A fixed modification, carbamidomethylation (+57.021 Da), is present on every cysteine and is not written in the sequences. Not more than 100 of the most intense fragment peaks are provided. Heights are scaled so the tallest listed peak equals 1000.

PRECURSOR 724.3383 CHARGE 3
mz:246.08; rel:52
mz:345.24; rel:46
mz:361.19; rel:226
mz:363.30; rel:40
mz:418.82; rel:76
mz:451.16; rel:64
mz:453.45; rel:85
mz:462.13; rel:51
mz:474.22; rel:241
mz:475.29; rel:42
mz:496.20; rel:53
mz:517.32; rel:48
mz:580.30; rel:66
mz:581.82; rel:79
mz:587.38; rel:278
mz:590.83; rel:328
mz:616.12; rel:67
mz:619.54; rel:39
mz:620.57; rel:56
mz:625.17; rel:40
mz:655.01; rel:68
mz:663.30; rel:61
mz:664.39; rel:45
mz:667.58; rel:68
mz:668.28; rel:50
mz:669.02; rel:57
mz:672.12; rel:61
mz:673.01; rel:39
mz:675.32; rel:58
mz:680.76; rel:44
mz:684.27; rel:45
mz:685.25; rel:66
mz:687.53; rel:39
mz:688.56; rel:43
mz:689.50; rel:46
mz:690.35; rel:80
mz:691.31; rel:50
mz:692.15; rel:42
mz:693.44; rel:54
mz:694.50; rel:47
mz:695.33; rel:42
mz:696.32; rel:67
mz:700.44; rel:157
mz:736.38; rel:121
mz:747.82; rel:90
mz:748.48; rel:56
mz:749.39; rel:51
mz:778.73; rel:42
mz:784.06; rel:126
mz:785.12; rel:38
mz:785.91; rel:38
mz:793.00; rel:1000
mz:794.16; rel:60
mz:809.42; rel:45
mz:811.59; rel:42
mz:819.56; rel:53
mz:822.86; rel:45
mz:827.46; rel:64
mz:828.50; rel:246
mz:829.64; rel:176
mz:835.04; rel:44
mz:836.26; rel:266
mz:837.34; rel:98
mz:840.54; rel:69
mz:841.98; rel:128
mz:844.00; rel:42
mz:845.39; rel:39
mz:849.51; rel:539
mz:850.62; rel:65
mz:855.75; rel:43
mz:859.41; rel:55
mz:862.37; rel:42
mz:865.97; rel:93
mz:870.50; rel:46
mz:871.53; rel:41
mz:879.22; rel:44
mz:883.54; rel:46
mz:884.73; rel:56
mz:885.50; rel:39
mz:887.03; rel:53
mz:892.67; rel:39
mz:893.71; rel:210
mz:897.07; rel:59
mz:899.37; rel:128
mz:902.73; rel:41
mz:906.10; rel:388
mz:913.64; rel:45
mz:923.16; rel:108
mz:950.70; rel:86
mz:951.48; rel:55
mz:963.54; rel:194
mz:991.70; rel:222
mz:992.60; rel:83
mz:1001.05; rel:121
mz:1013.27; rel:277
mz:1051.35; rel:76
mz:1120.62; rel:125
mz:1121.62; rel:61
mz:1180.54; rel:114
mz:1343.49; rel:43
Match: CE(me)M(ox)EQQSQEYQILLDVK
Confidence in the match: 70%
Also possible: CEM(ox)E(me)QQSQEYQILLDVK, 20%
Protein's organism: Homo sapiens
Measured neutral mass: 2169.993 Da
Ions assigned (top candidate): 246.08: y2; 361.19: y3; 451.16: b3; 474.22: y4; 475.29: y4 isotope; 580.30: b4; 587.38: y5; 590.83: b9^2+; 700.44: y6; 736.38: b11^2+; 784.06: b12-18^2+; 793.00: b12^2+; 828.50: y7; 836.26: b6; 837.34: b6 isotope; 849.51: b13^2+; 906.10: b14^2+; 923.16: b7; 963.54: b15^2+; 991.70: y8; 992.60: y8 isotope; 1013.27: b16^2+; 1051.35: b8; 1120.62: y9; 1121.62: y9 isotope; 1180.54: b9; 1343.49: b10

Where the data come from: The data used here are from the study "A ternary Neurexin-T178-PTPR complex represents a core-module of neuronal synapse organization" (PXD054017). Species listed for the study: Mus musculus and Rattus norvegicus. The sample: material: brain membrane fraction; treatment: affinity purification with anti-XKR6; method: Orbitrap Elite, CID top10. Digestion was done with trypsin. Expect fragment mass errors of up to 0.5 m/z.